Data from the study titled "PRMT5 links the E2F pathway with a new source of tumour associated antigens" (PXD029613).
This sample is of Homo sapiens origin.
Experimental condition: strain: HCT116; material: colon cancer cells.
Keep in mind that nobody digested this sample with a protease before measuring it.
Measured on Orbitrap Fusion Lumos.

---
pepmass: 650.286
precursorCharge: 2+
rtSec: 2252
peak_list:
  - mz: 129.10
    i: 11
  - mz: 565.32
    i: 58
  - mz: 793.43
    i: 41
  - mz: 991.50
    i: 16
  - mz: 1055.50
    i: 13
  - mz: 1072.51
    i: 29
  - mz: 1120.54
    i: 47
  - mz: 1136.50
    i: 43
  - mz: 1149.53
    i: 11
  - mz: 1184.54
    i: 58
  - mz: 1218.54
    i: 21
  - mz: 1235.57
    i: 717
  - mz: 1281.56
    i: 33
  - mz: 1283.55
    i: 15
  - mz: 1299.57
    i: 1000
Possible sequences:
1. DEM[Oxidation]DLDRRAY: 90%
Mods: oxidation on M3 | Elemental formula: C52H82N16O21S | Intensity explained: 58% | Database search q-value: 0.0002 | Residues whose order the peaks leave open: M3-D4, L5-D6, R7-Y10
Annotated peaks:
mz,ion
565.32,y4
793.43,y6
991.50,y8-CH4SO
1055.50,y8
1120.54,y9-CH4SO
1184.54,y9
1299.57,precursor